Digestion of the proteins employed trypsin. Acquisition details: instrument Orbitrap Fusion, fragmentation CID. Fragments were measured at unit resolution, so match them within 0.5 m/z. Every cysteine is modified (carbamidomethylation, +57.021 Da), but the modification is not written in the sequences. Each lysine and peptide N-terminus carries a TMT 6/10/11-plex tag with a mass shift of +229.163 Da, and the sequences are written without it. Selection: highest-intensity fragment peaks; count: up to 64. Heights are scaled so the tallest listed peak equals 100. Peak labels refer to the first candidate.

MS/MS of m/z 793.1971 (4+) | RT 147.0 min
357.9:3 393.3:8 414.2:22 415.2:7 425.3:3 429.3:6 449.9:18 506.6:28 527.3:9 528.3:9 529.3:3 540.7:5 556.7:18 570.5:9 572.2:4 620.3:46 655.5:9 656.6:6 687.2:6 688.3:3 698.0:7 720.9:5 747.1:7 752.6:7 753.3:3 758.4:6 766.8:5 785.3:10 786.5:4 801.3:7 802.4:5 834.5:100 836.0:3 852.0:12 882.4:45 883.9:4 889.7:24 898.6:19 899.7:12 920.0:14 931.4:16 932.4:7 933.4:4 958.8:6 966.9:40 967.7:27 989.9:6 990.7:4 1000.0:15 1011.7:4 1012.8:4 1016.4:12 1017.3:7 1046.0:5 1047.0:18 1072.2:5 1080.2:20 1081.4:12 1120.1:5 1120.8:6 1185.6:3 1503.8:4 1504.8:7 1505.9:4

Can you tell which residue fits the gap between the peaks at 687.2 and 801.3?
The peaks are 114.1 apart, matching asparagine (N) with residue mass 114.0.

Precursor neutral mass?
The calculation (m/z − 1.00728) × 4 returns 3168.759 Da.

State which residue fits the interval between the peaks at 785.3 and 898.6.
With a residue mass of 113.1, leucine or isoleucine (L/I) matches the gap of 113.3.

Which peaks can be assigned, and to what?
834.5 b11(2+); 620.3 b9(2+); 882.4 b12(2+); 966.9 y15(2+); 506.6 b7(2+); 414.2 y4; 1080.2 y17(2+); 898.6 b6; 449.9 b6(2+); 931.4 y14(2+) or b13-18(2+); 1016.4 y16(2+); 899.7 b6 M+1; 785.3 b5; 570.5 b8(2+); 527.3 y5; 655.5 b10(2+); 393.3 b5(2+); 801.3 y7; 415.2 y4 M+1; 989.9 b14(2+); 687.2 y6; 802.4 y7 M+1; 1503.8 y13; 1011.7 b7; 786.5 b5 M+1

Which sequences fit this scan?
#1 QINEALLQVAKPDVIFMNCLPAAR, 0.99

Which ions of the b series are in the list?
b5, b6, b7, b8, b9, b10, b11, b12 and b14.

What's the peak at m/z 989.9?
That's b14(2+) at m/z 989.9, in other words the first 14 residues (QINEALLQVAKPDV), charge 2+.

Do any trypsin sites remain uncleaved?
No missed sites.